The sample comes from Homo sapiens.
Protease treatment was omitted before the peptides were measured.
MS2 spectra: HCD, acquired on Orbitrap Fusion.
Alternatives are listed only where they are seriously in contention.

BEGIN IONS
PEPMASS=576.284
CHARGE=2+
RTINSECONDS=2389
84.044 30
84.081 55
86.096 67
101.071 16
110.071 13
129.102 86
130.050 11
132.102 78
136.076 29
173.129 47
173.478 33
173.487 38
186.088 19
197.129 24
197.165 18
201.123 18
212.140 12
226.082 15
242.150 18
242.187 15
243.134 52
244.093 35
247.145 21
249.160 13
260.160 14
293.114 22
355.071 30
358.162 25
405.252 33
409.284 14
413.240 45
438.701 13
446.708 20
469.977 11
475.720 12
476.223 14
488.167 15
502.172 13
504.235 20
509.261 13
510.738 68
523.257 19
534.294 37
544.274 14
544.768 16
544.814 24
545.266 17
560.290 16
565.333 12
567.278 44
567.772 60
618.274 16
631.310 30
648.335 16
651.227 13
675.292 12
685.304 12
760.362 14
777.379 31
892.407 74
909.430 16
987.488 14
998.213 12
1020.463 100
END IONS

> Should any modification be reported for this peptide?
Negative.

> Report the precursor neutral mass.
Neutral mass = 2 × (m/z − 1.00728) = 1150.553 Da.

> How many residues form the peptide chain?
Residues: 9.

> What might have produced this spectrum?
KIYENEDQL (0.99)

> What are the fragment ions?
E-H2O immonium at 84.044; K-NH3 immonium at 84.081; L/I immonium at 86.096; Q immonium at 101.071; y1 at 132.102; Y immonium at 136.076; internal EN-H2O at 226.082; y2-H2O at 242.150; b2 at 242.187; y2-NH3 at 243.134; internal EN at 244.093; y2 at 260.160; internal YE at 293.114; y3-NH3 at 358.162; b3 at 405.252; b7++ at 446.708; internal ENED at 488.167; y4 at 504.235; b8++ at 510.738; b4 at 534.294; parent-H2O++ at 567.278; parent-NH3++ at 567.772; y5 at 618.274; b5-NH3 at 631.310; b5 at 648.335; b6-NH3 at 760.362; b6 at 777.379; b7 at 892.407; b8 at 1020.463

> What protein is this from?
Mesoderm induction early response protein 2 (MIER2, Q8N344), residues 218 to 226.

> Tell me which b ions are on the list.
b2, b3, b4, b5, b6, b7 and b8.

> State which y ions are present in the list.
y1, y2, y4 and y5.